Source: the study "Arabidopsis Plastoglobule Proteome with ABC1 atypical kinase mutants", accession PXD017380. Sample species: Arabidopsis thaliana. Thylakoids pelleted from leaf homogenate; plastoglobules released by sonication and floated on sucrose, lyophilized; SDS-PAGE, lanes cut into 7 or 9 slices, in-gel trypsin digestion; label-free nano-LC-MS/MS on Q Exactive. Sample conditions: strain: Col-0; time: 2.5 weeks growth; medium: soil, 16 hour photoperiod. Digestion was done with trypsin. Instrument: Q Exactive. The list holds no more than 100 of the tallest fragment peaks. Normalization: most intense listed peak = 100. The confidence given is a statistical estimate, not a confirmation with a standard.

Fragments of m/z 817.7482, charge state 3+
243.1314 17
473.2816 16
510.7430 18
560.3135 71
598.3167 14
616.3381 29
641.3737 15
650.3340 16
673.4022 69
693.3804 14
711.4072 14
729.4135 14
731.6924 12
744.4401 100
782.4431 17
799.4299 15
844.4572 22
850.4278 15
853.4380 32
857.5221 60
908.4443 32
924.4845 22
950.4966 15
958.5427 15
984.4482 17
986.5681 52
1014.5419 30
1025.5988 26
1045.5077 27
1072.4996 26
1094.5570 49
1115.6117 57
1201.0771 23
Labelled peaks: 473.28 y4, 560.31 y5, 673.40 y6, 744.44 y7, 857.52 y8, 986.57 y9, 1045.51 b8, 1115.61 y10
Call: IKEWEVEMYQEELAISQGIR (probable, 90%)
Elemental formula: C109H171N27O35S
Calculated mass: 2450.2152 Da
Precursor error: +3.1 ppm
Explained intensity: 46%
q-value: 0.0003
Residues the ladder does not order: I1-M8, Y9-Q10, Q17-R20